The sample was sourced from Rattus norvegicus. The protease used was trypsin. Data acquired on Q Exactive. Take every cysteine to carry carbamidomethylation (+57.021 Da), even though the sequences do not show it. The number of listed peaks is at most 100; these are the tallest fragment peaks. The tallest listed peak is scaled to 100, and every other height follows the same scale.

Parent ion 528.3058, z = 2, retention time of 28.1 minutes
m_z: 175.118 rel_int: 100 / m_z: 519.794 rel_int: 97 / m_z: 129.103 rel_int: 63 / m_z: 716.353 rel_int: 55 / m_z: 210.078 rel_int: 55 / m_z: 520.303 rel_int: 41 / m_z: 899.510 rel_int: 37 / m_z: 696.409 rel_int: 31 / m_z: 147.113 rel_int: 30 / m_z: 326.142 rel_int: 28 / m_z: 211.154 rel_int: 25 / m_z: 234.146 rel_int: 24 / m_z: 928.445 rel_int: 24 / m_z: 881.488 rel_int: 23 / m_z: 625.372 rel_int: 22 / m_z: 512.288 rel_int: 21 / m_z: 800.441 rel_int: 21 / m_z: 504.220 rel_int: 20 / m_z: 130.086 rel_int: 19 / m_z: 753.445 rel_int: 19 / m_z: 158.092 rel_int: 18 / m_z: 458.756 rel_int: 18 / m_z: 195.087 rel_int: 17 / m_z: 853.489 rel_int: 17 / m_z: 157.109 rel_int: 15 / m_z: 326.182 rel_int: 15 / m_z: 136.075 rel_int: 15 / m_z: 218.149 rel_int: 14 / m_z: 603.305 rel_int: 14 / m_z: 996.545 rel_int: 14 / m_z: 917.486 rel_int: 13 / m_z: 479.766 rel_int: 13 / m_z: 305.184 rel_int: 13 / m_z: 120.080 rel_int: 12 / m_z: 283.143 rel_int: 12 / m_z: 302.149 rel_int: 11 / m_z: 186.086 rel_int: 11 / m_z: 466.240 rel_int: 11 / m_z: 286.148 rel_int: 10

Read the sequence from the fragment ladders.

The neutral mass of the precursor (m/z 528.3058, 2+) is 1054.597 Da.

y ladder as read from the C-terminus, with water plus a proton (19.018) as the base:
y1 175.118: +156.100 = R
y ion 800.441: +625.323 = a stretch that the mass alone does not identify
y ion 899.510: +99.069 = V
The gap from the last y ion to the whole peptide (MH+) is 156.09, which corresponds to R

Here is the b series, read from the N-terminus and starting from a proton (1.007):
b ion 512.288: +511.281 = a stretch that the mass alone does not identify
b ion 625.372: +113.084 = L/I
b ion 696.409: +71.037 = A
b ion 753.445: +57.036 = G
b ion 881.488: +128.043 = Q
The whole peptide (MH+ - H2O) lies 156.11 above the last b ion, matching R

Across the two ladders, b 512.288 to the complement of y 800.441: 256.12 = maybe Q + Q

Putting the steps together: RV[gap 256.12]LAGQR. This is not a full sequence. Each L may be isoleucine.

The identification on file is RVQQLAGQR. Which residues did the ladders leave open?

256.12: QQ, 256.117 by calculation
Its calculated mass is 1054.600 Da, and the precursor gives 1054.597.

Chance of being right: 99%
Annotated peaks:
y(1)-18	157.109
y(1)-17	158.092
y(1)	175.118
y(2)-17	286.148
b(4)	512.288
parent-17^2	519.794
b(5)	625.372
b(6)	696.409
b(7)	753.445
y(7)	800.441
b(8)	881.488
y(8)	899.510